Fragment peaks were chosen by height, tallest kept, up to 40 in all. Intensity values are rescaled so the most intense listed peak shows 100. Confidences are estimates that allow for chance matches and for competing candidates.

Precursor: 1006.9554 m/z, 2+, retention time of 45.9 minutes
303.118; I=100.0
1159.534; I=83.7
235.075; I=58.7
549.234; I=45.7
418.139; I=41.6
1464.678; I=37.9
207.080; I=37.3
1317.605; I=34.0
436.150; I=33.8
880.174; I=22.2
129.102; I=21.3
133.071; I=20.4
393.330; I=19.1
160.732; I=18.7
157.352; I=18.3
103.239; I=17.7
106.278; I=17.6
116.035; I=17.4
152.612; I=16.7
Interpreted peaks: 1159.534: y10, 1317.605: y12, 1464.678: y13, 235.075: b2, 436.150: b4, 549.234: b5, 129.102: y1-H2O, 418.139: b4-H2O, 207.080: a2
Assignment: M[Dioxidation]ASNIFGTPEENQASWAK
P(correct): 0.40
Could also be: none of these (prob. 0.60)
Measured neutral mass: 2011.896 Da

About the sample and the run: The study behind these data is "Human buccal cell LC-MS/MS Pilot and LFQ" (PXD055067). Sample origin: Homo sapiens. Experimental condition: material: buccal epithelial cells; clinical group: schizophrenia. Proteolysis: trypsin. Instrument used: Q Exactive HF-X. Fragmentation used: HCD.